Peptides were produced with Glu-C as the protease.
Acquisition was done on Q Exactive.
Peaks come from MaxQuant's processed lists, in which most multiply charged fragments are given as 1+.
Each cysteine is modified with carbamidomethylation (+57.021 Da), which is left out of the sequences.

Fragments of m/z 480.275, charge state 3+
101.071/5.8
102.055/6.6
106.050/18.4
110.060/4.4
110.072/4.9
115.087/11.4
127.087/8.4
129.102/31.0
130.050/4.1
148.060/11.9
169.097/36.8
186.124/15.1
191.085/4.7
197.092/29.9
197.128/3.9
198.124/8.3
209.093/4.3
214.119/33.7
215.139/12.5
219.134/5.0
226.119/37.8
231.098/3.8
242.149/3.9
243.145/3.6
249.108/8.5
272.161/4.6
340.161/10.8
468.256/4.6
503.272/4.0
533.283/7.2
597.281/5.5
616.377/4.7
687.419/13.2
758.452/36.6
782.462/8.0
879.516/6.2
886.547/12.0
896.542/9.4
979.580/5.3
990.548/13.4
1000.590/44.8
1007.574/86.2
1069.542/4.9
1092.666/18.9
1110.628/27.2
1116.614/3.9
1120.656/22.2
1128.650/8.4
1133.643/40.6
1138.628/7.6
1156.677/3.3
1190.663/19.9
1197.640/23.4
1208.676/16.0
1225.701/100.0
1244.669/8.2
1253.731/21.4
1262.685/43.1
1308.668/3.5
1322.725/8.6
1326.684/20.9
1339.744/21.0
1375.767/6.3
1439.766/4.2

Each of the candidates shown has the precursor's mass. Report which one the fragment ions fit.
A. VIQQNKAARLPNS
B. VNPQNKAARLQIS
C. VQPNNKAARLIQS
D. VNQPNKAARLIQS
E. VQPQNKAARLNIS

VNPQNKAARLQIS, option B.

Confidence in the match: 99%
Fragment assignments:
ion	m/z
y1 +S	106.050
y2 +I	219.134
y5 +RLQ	616.377
y6 +A	687.419
y7 +A	758.452
y8 +K	886.547
y9 +N	1000.590
y10 +Q	1128.650
y11 +P	1225.701
y12 +N	1339.744
b2 +VN	214.119
y10-18	1110.628
y11-17	1208.676
y12-17	1322.725
b2-17	197.092
a2	186.124
int. NPQ	340.161
int. PQNK	468.256
imm Q	101.071